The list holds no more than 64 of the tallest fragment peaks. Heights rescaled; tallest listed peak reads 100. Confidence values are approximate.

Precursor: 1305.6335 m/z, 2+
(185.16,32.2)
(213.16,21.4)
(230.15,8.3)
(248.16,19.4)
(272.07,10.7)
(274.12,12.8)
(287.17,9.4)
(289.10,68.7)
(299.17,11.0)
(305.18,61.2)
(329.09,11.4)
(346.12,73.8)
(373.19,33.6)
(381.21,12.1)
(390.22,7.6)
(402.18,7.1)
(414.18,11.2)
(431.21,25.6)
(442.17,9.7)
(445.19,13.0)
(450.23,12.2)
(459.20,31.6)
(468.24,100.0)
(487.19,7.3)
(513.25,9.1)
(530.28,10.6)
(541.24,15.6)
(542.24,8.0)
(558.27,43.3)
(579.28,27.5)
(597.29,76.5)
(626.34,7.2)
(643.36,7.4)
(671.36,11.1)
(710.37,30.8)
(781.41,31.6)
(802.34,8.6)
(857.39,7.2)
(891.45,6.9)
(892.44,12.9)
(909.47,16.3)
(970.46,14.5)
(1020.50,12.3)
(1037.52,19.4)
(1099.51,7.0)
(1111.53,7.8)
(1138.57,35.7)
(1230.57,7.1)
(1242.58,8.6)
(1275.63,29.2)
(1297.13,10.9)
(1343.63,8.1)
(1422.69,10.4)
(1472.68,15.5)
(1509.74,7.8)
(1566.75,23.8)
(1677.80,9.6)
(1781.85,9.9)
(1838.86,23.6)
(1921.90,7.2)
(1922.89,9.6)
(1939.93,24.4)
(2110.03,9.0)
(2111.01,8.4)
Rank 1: VIC(+57.02)QGITGSQGSFHTQQAIEYGTK
Assignment confidence: 99%
Mods: carbamidomethylation on C3
Explained intensity: 83%
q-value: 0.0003
Fragment annotation:
  185.16 a2
  213.16 b2
  230.15 y2-18
  248.16 y2
  274.12 int(IC(+57.02))
  287.17 y3-18
  289.10 int(C(+57.02)Q)
  299.17 int(QGI)
  305.18 y3
  346.12 int(C(+57.02)QG)
  373.19 b3
  402.18 int(IC(+57.02)Q)
  450.23 y4-18
  459.20 int(IC(+57.02)QG)
  468.24 y4
  541.24 b5-17
  558.27 b5
  579.28 y5-18
  597.29 y5
  643.36 a6
  671.36 b6
  710.37 y6
  781.41 y7
  892.44 y8-17
  909.47 y8
  970.46 y18^2
  1020.50 y9-17
  1037.52 y9
  1138.57 y10
  1275.63 y11
  1297.13 precursor-17^2
  1422.69 y12
  1472.68 b14
  1509.74 y13
  1566.75 y14
  1677.80 y15-17
  1781.85 y16
  1838.86 y17
  1921.90 y18-18
  1922.89 y18-17
  1939.93 y18
  2110.03 y20

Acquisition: Digestion: trypsin. Run on Q Exactive, fragmented with HCD.